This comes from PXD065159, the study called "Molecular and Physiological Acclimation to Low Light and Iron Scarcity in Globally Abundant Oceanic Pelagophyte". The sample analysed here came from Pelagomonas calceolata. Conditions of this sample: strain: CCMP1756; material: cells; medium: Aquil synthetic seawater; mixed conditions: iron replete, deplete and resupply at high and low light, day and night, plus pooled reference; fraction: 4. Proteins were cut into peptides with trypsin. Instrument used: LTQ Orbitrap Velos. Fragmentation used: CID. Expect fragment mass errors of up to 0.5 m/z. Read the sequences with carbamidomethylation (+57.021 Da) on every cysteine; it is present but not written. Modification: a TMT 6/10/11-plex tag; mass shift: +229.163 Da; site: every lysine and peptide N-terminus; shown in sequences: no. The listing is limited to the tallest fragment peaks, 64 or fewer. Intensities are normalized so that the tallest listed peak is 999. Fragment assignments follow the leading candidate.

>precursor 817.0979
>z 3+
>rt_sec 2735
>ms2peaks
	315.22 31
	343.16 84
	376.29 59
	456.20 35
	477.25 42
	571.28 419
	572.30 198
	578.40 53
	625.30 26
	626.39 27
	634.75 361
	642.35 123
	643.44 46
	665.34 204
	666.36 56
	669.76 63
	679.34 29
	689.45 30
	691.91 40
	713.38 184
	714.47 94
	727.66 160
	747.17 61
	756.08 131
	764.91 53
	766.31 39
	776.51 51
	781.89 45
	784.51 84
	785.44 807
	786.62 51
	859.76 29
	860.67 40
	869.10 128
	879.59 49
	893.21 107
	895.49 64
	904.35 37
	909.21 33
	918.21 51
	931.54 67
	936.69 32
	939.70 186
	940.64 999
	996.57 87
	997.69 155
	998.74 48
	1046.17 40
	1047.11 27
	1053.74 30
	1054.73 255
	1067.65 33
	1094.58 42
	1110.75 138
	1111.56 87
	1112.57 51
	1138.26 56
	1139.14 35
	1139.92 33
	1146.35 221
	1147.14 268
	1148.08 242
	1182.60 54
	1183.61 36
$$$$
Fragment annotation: 376.29 is y(1) +K, 477.25 is y(2) +T, 578.40 is y(3) +T, 665.34 is y(4) +S, 895.49 is y(6) +TE, 996.57 is y(7) +T, 1111.56 is y(8) +D, 634.75 is y(9)++ +R, 691.91 is y(10)++ +D, 756.08 is y(11)++ +Q, 869.10 is y(13)++ +PE, 904.35 is y(14)++ +A, 997.69 is y(16)++ +DA, 343.16 is b(1) +L, 456.20 is b(2) +L, 571.28 is b(3) +D, 642.35 is b(4) +A, 713.38 is b(5) +A, 1067.65 is b(8) +PEQ, 1182.60 is b(9) +D, 669.76 is b(10)++ +R, 727.66 is b(11)++ +D, 893.21 is b(14)++ +TTE, 315.22 is a(1), 572.30 is b(3) M+1, 643.44 is b(4) M+1, 666.36 is y(4) M+1, 714.47 is b(5) M+1, 1112.57 is y(8) M+1, 1183.61 is b(9) M+1
Likeliest peptide: LLDAAPEQDRDTTESTTK (prob. 99%)
Mods: only the fixed ones; Formula: C97[13C]8H175N25[15N]2O39; Precursor mass error: -1.3 ppm; Explained intensity: 43%; Measured neutral mass: 2448.272 Da; Stretches of unproven order: P6-E7, T13-E14